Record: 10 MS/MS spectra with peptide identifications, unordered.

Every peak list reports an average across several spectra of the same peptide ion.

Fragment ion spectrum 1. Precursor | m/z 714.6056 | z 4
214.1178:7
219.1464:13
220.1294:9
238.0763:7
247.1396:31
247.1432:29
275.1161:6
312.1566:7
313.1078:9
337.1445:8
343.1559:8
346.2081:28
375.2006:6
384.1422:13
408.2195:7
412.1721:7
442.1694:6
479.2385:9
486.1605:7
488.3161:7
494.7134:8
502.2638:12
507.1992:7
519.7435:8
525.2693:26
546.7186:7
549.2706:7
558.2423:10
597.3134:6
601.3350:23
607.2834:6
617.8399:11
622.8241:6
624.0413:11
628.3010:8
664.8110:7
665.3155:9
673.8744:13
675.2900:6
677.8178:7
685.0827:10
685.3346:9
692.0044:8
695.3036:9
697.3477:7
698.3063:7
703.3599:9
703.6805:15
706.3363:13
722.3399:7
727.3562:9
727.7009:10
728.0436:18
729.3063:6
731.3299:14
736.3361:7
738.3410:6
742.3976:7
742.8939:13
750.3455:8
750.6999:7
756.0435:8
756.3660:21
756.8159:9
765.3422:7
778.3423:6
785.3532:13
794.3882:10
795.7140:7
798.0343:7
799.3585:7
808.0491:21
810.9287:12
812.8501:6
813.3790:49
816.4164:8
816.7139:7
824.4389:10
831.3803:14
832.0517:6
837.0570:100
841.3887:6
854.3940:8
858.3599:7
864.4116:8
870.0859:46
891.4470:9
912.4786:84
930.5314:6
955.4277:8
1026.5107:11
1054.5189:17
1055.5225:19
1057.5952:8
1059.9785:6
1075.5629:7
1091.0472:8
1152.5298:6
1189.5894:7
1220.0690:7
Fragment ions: 502.2638: y4, 601.3350: y5 +V, 408.2195: y7^2 +DV, 912.4786: y8 +P, 525.2693: y9^2 +H, 673.8744: y12^2 +LAI, 742.3976: y13^2 +H, 810.9287: y14^2 +H, 1026.5107: y18^2, 703.6805: y19^3 +G, 727.3562: y20^3 +A, 756.3660: y21^3 +S, 1220.0690: y23^2 +GD, 628.3010: y24^4 +A, 247.1432: b2 +VF, 346.2081: b3 +V, 219.1464: a2, 312.1566: int. PDV, 343.1559: int. VAGD, 375.2006: int. FVAG, 727.7009: y20^3+i, 728.0436: y20^3+2i
Best match: VFVAGDSAGGN[Deamidated]VC[Carbamidomethyl]HHLAIHPDVVQAQR
How sure: 0.99
Alternatives: n/a

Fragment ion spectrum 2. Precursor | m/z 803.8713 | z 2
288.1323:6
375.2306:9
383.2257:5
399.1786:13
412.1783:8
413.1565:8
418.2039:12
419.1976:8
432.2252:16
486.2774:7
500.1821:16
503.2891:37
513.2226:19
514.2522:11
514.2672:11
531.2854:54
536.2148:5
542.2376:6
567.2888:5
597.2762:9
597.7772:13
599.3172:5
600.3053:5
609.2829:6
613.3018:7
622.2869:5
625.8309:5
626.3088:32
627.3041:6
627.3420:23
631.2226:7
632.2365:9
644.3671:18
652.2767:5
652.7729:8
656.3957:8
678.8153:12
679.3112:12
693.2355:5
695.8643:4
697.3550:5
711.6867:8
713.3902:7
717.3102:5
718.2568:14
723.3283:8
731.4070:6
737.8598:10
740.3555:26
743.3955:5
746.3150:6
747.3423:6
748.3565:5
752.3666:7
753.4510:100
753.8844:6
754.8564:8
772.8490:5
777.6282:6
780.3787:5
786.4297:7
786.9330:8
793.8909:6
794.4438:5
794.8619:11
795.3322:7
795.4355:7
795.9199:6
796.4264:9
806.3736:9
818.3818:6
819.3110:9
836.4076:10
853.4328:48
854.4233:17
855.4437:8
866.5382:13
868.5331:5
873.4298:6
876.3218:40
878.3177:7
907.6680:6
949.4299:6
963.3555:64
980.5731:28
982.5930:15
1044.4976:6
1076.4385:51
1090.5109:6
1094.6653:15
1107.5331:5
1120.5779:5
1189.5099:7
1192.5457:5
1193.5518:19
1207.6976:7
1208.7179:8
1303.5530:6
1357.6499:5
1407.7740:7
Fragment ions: 413.1565: y3 +C[Carbamidomethyl]PH, 500.1821: y4 +S, 631.2226: y5 +M, 718.2568: y6 +S, 819.3110: y7 +T, 876.3218: y8 +G, 963.3555: y9 +S, 1076.4385: y10 +L, 1189.5099: y11 +I, 1303.5530: y12 +N, 652.2767: y12^2, 418.2039: b4, 531.2854: b5 +I, 644.3671: b6 +L, 731.4070: b7 +S, 1107.5331: b11, 717.3102: y13-17^2, 514.2672: b5-17, 627.3420: b6-17, 713.3902: b7-18, 1090.5109: b11-17, 503.2891: a5, 794.8619: parent-18^2, 795.3322: parent-17^2, 432.2252: int. GFNI, 652.7729: y12^2+i
Best match: VGFNILSGTSMSC[Carbamidomethyl]PH
How sure: 0.99
Alternatives: n/a

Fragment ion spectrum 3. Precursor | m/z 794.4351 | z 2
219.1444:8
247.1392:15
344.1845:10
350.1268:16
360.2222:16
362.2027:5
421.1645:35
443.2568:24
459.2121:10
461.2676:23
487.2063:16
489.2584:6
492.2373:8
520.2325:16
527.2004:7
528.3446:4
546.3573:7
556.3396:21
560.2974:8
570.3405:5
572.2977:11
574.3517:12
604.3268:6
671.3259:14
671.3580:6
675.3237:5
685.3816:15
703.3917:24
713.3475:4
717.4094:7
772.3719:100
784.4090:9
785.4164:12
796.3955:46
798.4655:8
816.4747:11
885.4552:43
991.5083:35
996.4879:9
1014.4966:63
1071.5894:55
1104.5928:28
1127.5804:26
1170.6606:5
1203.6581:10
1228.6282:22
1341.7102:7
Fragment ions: 489.2584: y4, 560.2974: y5 +A, 675.3237: y6 +D, 772.3719: y7 +P, 885.4552: y8 +L, 1014.4966: y9 +E, 1127.5804: y10 +I, 1228.6282: y11 +T, 1341.7102: y12 +L, 671.3580: y12^2, 247.1392: b2 +VF, 360.2222: b3 +L, 461.2676: b4 +T, 574.3517: b5 +I, 703.3917: b6 +E, 816.4747: b7 +L, 996.4879: y9-18, 443.2568: b4-18, 556.3396: b5-18, 685.3816: b6-18, 798.4655: b7-18, 219.1444: a2, 546.3573: a5, 785.4164: parent-18^2, 362.2027: int. FLT, 527.2004: int. PDAQD
Best match: VFLTIELPDAQDVK
How sure: 0.99
Alternatives: n/a

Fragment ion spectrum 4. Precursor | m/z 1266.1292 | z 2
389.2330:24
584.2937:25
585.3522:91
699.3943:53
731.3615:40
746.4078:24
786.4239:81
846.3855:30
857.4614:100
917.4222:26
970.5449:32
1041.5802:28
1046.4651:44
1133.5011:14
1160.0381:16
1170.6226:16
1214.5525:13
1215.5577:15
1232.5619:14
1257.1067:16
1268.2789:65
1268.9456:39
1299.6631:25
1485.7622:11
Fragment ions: 389.2330: y3 +ELK, 585.3522: y5 +PV, 699.3943: y6 +N, 786.4239: y7 +S, 857.4614: y8 +A, 970.5449: y9 +L, 1041.5802: y10 +A, 1170.6226: y11 +E, 1299.6631: y12 +E, 1485.7622: y14 +SV, 1160.0381: y21^2, 584.2937: b5, 731.3615: b6 +F, 846.3855: b7 +D, 917.4222: b8 +A, 1046.4651: b9 +E, 1133.5011: b10 +S, 1232.5619: b11 +V, 1214.5525: b11-18, 1257.1067: parent-18^2, 1215.5577: b11-18+i
Best match: VLQDQFDAESVEEALASNPVELK
How sure: 0.99
Alternatives: n/a

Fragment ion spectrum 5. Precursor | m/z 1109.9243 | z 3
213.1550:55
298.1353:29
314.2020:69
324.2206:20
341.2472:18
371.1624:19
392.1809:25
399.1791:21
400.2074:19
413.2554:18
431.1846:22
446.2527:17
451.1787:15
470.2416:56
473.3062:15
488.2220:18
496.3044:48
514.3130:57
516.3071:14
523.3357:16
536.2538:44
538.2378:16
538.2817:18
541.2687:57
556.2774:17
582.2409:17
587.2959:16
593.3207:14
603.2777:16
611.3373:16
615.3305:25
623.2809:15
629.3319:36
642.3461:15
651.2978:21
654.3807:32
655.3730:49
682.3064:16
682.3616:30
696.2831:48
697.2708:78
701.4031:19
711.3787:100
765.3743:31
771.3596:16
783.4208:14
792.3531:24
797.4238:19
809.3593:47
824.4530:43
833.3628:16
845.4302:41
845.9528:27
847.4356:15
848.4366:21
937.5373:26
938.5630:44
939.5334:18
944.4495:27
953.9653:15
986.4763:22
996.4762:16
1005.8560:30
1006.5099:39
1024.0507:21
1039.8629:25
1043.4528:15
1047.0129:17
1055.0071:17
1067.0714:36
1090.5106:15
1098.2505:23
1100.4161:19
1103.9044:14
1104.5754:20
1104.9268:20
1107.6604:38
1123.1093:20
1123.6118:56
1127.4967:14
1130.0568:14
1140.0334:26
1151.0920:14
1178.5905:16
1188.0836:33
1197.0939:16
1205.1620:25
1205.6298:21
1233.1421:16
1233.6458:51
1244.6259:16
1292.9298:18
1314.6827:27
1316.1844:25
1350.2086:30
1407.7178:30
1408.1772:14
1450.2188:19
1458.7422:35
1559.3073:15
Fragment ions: 470.2416: y4, 541.2687: y5 +A, 654.3807: y6 +L, 711.3787: y7 +G, 824.4530: y8 +L, 937.5373: y9 +L, 1107.6604: y11 +GL, 1123.1093: y21^2, 1233.1421: y23^2 +GY, 1314.6827: y24^2 +Y, 1350.2086: y25^2 +A, 1407.7178: y26^2 +D, 213.1550: b2 +VL, 314.2020: b3 +T, 413.2554: b4 +V, 514.3130: b5 +T, 629.3319: b6 +D, 496.3044: b5-18, 611.3373: b6-18, 682.3616: b7-18, 845.4302: b8-18, 1178.5905: b11-18, 944.4495: b17-18^2, 1103.9044: parent-18^3, 451.1787: int. TDAY
Best match: VLTVTDAYGYLSQEHDITTLGLLLGLAASHR
How sure: 0.90
Alternatives: n/a

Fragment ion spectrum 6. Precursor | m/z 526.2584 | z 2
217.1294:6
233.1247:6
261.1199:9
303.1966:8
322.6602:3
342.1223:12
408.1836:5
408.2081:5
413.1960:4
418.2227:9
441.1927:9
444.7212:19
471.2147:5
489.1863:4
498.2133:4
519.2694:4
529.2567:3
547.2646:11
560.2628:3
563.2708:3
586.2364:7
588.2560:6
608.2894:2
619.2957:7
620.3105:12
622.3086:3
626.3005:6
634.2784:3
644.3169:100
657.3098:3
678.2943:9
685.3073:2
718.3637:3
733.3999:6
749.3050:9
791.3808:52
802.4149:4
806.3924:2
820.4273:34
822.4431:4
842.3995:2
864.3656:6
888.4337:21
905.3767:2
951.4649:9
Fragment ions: 303.1966: y3 +VGK, 418.2227: y4 +D, 547.2646: y5 +E, 644.3169: y6 +P, 322.6602: y6^2, 791.3808: y7 +F, 888.4337: y8 +P, 444.7212: y8^2, 261.1199: b2 +YP, 408.1836: b3 +F, 634.2784: b5 +PE, 749.3050: b6 +D, 529.2567: y5-18, 626.3005: y6-18, 233.1247: a2, 342.1223: int. PED, 441.1927: int. PEDV, 471.2147: int. PFPE, 489.1863: int. FPED, 498.2133: int. PEDVG, 586.2364: int. PFPED, 685.3073: int. PFPEDV
Best match: YPFPEDVGK
How sure: 0.99
Alternatives: n/a

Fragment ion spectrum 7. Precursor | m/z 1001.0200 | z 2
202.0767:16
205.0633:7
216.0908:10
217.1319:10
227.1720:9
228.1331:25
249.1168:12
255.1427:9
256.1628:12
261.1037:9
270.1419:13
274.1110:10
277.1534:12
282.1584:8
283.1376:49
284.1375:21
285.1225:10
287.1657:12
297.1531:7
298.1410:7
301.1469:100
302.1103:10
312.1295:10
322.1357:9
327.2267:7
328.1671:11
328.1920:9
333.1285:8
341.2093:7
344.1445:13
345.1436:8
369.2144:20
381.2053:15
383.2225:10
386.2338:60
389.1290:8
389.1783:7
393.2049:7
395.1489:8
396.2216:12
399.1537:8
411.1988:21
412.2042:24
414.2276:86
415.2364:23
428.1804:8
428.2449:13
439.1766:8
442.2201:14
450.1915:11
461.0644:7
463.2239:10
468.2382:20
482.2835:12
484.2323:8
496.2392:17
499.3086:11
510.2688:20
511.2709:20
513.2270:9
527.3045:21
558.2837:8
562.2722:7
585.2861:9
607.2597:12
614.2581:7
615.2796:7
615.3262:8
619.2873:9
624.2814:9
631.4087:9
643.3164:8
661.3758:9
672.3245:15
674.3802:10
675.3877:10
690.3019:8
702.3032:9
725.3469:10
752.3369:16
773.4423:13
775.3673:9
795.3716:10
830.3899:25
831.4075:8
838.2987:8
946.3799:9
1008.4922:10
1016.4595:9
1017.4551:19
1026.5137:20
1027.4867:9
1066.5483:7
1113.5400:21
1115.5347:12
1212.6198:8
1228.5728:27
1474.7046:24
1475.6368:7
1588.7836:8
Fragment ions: 381.2053: y3 +YAK, 468.2382: y4 +S, 672.3245: y6 +GF, 830.3899: y8 +GT, 1026.5137: y10 +PV, 1113.5400: y11 +S, 1228.5728: y12 +D, 1474.7046: y14 +FV, 301.1469: b3 +VSN, 414.2276: b4 +I, 527.3045: b5 +I, 674.3802: b6 +F, 773.4423: b7 +V, 1008.4922: y10-18, 283.1376: b3-18, 396.2216: b4-18, 386.2338: a4, 499.3086: a5, 216.0908: int. GTG, 322.1357: int. SYA, 341.2093: int. NII, 428.2449: int. SNII, 284.1375: b3-18+i, 415.2364: b4+i, 831.4075: y8+i
Best match: VSNIIFVDSPVGTGFSYAK
How sure: 0.99
Alternatives: n/a

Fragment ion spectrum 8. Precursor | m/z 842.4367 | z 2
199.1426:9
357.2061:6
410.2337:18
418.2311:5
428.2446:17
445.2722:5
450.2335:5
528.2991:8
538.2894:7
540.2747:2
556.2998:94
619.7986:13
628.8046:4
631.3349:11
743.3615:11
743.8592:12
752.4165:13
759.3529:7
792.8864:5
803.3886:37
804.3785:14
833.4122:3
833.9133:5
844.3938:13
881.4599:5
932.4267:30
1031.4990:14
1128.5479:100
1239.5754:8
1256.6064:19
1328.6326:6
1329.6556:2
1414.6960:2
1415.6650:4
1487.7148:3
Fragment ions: 418.2311: y4, 631.3349: y7 +GGV, 803.3886: y9 +GD, 932.4267: y10 +E, 1031.4990: y11 +V, 1128.5479: y12 +P, 1256.6064: y13 +Q, 628.8046: y13^2, 743.3615: y16^2 +ASA, 792.8864: y17^2 +V, 199.1426: b2 +VV, 357.2061: b4 +AS, 428.2446: b5 +A, 556.2998: b6 +Q, 752.4165: b8 +PV, 881.4599: b9 +E, 1239.5754: y13-17, 619.7986: y13-18^2, 410.2337: b5-18, 538.2894: b6-18, 528.2991: a6, 833.4122: parent-18^2, 833.9133: parent-17^2, 743.8592: y16^2+i, 804.3785: y9+i
Best match: VVASAQPVEGDGGVGSVR
How sure: 0.99
Alternatives: n/a

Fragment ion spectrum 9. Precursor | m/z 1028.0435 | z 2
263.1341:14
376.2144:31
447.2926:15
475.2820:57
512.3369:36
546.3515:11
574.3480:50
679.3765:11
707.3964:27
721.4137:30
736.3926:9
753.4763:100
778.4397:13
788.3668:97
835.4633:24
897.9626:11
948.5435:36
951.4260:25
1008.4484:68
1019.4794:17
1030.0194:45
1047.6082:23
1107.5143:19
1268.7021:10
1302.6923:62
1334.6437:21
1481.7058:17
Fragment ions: 788.3668: y7, 951.4260: y8 +Y, 1008.4484: y9 +G, 1107.5143: y10 +V, 1334.6437: y13 +GGL, 1481.7058: y14 +F, 263.1341: b2 +YV, 376.2144: b3 +L, 475.2820: b4 +V, 574.3480: b5 +V, 721.4137: b6 +F, 778.4397: b7 +G, 835.4633: b8 +G, 948.5435: b9 +L, 1047.6082: b10 +V, 447.2926: a4, 546.3515: a5
Best match: YVLVVFGGLVGYPSDDINK
How sure: 0.99
Alternatives: n/a

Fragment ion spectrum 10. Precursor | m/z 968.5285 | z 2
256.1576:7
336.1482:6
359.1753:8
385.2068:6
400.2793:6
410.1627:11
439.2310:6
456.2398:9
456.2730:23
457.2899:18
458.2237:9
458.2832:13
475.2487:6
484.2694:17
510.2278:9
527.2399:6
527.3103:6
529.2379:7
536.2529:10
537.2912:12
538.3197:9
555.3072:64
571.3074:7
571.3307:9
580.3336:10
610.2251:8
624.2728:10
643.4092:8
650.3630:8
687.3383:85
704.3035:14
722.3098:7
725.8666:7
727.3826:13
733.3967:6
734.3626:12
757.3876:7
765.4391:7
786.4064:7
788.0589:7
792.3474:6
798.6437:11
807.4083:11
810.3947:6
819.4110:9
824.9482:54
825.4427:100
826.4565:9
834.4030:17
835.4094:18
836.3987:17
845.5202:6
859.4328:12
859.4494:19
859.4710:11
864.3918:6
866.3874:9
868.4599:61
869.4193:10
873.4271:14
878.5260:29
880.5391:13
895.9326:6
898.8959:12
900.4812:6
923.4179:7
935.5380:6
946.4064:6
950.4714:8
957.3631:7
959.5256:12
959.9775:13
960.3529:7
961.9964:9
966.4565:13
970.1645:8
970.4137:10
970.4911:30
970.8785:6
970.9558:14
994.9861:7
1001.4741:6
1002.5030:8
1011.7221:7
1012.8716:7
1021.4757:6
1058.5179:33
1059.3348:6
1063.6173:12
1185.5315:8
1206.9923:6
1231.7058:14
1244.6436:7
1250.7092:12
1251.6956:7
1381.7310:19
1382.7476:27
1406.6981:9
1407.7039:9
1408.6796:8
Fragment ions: 475.2487: y4, 687.3383: y6 +PD, 786.4064: y7 +V, 873.4271: y8 +S, 1001.4741: y9 +Q, 1058.5179: y10 +G, 1381.7310: y13 +PLL, 824.9482: y16^2 +PVA, 868.4599: y17^2 +S, 385.2068: b4, 484.2694: b5 +V, 555.3072: b6 +A, 765.4391: b8 +PL, 878.5260: b9 +L, 935.5380: b10 +G, 1063.6173: b11 +Q, 458.2237: y4-17, 859.4710: y17-18^2, 537.2912: b6-18, 1231.7058: b13-18, 456.2730: a5, 527.3103: a6, 959.5256: parent-18^2, 959.9775: parent-17^2, 825.4427: y16^2+i, 1382.7476: y13+i
Best match: TVSPVAPLLGQSVPDNSVR
How sure: 0.99
Alternatives: n/a

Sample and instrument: Taxonomy: Zea mays. Which fragmentation method? CID.